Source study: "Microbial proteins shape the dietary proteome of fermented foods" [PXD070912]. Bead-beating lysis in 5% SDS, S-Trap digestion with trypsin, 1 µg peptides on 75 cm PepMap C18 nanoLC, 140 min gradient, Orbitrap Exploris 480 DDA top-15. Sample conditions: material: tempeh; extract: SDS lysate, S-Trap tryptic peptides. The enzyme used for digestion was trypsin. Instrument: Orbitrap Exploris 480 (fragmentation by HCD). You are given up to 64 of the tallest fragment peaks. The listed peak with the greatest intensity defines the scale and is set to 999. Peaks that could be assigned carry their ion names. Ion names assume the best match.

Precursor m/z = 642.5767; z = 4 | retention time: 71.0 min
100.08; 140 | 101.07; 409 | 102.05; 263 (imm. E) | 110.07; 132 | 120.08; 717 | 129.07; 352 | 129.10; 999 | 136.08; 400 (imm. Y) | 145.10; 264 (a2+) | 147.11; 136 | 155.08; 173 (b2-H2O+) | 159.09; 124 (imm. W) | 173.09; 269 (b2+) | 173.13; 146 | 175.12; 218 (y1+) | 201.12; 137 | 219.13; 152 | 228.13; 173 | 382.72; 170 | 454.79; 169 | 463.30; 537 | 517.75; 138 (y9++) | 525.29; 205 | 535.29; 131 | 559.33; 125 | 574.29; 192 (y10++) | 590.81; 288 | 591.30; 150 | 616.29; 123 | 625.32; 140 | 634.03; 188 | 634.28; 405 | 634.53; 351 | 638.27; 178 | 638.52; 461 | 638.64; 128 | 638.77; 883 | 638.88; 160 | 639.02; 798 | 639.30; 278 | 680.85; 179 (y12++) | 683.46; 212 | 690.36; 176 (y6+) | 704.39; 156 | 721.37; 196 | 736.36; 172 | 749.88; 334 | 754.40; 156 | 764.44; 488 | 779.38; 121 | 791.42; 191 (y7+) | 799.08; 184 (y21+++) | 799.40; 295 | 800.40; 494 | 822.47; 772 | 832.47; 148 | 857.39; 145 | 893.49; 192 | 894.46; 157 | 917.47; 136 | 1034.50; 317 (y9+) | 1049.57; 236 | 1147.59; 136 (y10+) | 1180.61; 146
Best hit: ATYTLRDDGTINVLNETWSGGKR (0.90)
Chemical formula: C110H175N33O38
Theoretical neutral mass: 2566.2776 Da
Precursor error: +0.0 ppm
Matched intensity: 19%
Bonds covered: 7 of 22
Apparently also in the isolation window: GAAPGHANTLGRPGVNFGGTTVMGVEPLHELR/5 at m/z 643.33, with b2+ 129.07, y6+ 764.44, y7+ 893.49, y9+ 1049.57, y10+ 1180.61